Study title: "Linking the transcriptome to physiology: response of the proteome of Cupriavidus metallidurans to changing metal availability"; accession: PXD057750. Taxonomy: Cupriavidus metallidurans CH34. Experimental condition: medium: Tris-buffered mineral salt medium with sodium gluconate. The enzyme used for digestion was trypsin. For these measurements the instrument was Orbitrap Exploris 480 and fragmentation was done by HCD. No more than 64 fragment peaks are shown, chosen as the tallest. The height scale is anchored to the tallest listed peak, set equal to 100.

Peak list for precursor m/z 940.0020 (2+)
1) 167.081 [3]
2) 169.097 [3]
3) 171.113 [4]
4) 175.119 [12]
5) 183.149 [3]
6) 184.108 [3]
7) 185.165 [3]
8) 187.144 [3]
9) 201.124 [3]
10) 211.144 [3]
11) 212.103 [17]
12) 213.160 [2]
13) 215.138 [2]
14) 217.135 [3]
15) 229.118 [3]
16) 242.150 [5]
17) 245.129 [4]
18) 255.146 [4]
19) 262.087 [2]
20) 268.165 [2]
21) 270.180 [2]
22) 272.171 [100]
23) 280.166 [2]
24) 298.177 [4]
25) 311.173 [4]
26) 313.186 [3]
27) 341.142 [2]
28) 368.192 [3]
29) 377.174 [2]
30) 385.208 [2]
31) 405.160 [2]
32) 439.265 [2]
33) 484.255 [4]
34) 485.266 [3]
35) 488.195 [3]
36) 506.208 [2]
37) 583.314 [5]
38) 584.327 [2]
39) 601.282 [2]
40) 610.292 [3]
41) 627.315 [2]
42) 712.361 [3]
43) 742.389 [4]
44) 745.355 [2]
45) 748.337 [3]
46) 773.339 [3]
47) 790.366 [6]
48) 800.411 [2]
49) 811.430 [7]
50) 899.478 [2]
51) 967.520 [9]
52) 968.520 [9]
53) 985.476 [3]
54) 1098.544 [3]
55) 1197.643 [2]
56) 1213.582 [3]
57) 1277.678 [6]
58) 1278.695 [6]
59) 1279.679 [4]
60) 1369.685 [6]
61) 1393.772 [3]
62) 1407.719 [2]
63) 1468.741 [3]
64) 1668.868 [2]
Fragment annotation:
y1 +R	175.119
y6	742.389
y9 +GAD	985.476
y10 +L	1098.544
y11 +D	1213.582
y13 +GV	1369.685
y14 +V	1468.741
y16 +SL	1668.868
b2 +LP	211.144
b3 +S	298.177
b3-H2O	280.166
a2	183.149
a3	270.180
Putative peptide: LPSLVGVDLGADGYAIYR (99%)
Modified residues: none
Error: +0.4 ppm
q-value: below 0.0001
Species: Cupriavidus metallidurans
Measured neutral mass: 1877.989 Da
Order not shown by the fragments: L1-P2, G6-V7, G10-D12, G13-Y17